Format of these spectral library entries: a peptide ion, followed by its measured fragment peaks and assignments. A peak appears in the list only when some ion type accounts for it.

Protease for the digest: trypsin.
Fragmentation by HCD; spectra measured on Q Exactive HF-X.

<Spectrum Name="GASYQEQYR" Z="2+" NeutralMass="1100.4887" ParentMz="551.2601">
<mz>101.0729 129.0680 136.0778 175.1218 198.0908 216.1016 223.1113 251.1068 292.1327 338.1881 351.1705 353.1736 361.1552 362.1792 379.1666 435.2007 443.7122 449.2233 466.2481 478.2213 595.2925 705.3365 706.3255 723.3527 886.4167 973.4550</mz>
<RelativeIntensity>34.3 33.0 58.7 20.5 6.9 22.9 54.3 10.3 6.6 16.4 7.2 9.2 11.8 4.5 6.5 4.9 10.0 4.2 25.3 8.3 69.8 6.8 26.3 100.0 32.4 31.2</RelativeIntensity>
<assignment>"a2+" "b2+" "imm Y" "y1+" "b3-H2O+" "b3+" "internal-SY-CO" "internal-SY" "internal-YQ" "y2+" "a4+" "y5-H2O++" "b4-H2O+" "y5++" "b4+" "y6-NH3++" "y6++" "y3-NH3+" "y3+" "y7-H2O++" "y4+" "y5-H2O+" "y5-NH3+" "y5+" "y6+" "y7+"</assignment>
</Spectrum>
Probability correct: 99%

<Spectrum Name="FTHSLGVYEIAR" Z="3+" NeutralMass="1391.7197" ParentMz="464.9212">
<mz>102.0568 110.0732 120.0828 136.0777 143.1201 157.1359 158.0948 171.1156 173.1310 175.1216 185.1311 201.1261 225.1015 229.1337 239.1170 246.1598 265.1220 293.1173 326.1830 359.2451 386.1870 455.2141 470.2792 473.2202 488.2896 568.3000 625.3173 643.3289 651.3552 724.3901 742.3981</mz>
<RelativeIntensity>8.4 13.2 23.7 100.0 5.6 4.3 4.1 5.0 4.6 26.0 3.6 9.1 4.0 6.8 3.7 23.5 13.7 14.1 8.2 60.3 5.6 4.2 12.0 5.7 69.6 6.6 8.1 26.6 53.1 7.7 17.0</RelativeIntensity>
<assignment>"imm E" "imm H" "imm F" "imm Y" "internal-LG-CO" "internal-IA-CO" "y1-NH3+" "internal-LG" "internal-SL-CO" "y1+" "internal-IA" "internal-SL" "internal-HS" "y2-NH3+" "internal-TH" "y2+" "internal-YE-CO" "internal-YE" "y5++" "y3+" "b3+" "b4-H2O+" "y4-H2O+" "b4+" "y4+" "b5-H2O+" "b6-H2O+" "b6+" "y5+" "b7-H2O+" "b7+"</assignment>
</Spectrum>
Probability correct: 99%

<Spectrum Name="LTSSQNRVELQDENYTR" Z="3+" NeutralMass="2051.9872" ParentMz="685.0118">
<mz>101.0729 175.1217 187.1468 197.1312 215.1422 276.1705 284.1646 439.2348 454.2047 499.2639 508.2701 553.2806 628.8386 682.3245 711.8618 768.8840 797.3525 824.3993 832.9155 867.4269 867.9297 876.4302 908.3848 910.9465 911.4386 919.9484 925.4135 961.4653 961.9647 970.4733 1015.5280 1038.4984 1128.6174 1167.5414</mz>
<RelativeIntensity>3.4 5.3 39.5 10.4 27.5 3.3 6.7 3.4 2.8 2.4 2.2 7.7 3.4 14.7 2.5 8.2 19.6 2.8 9.1 2.2 2.7 19.2 3.6 6.3 11.5 100.0 10.0 3.4 5.2 38.6 5.9 7.4 2.7 3.1</RelativeIntensity>
<assignment>"imm Q" "y1+" "a2+" "b2-H2O+" "b2+" "y2+" "b3-H2O+" "y3+" "y7-H2O++" "b9-H2O++" "b9++" "y4+" "b11++" "y5+" "y11++" "y12++" "y6+" "y13-NH3++" "y13++" "y14-H2O++" "y14-H2O++ isotope" "y14++" "y7-NH3+" "y15-H2O++" "y15-NH3++" "y15++" "y7+" "y16-H2O++" "y16-NH3++" "y16++" "b9+" "y8+" "b10+" "y9+"</assignment>
</Spectrum>
Probability correct: 99%

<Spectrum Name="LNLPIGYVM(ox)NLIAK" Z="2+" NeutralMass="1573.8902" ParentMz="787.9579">
<mz>129.1042 130.0882 136.0776 147.1149 183.1518 199.1839 200.1426 201.1268 211.1114 211.1474 218.1529 227.1796 228.1376 331.2396 341.2248 617.8559 674.3997 804.4796 960.5630 967.5419 1017.5508 1024.5654 1170.7085 1234.7059</mz>
<RelativeIntensity>13.8 6.9 36.8 16.8 23.1 7.9 10.1 8.1 8.5 13.0 11.1 7.0 100.0 6.0 14.4 39.9 11.5 6.8 9.1 4.9 5.1 29.6 15.8 33.1</RelativeIntensity>
<assignment>"y1-H2O+" "y1-NH3+" "imm Y" "y1+" "internal-LP-CO" "internal-LI-CO" "a2+" "y2-NH3+" "b2-NH3+" "internal-LP" "y2+" "internal-LI" "b2+" "y3+" "b3+" "y11++" "y12++" "y7+" "y9-CH4SO+" "y8+" "b9+" "y9+" "y11-CH4SO+" "y11+"</assignment>
</Spectrum>
Probability correct: 90%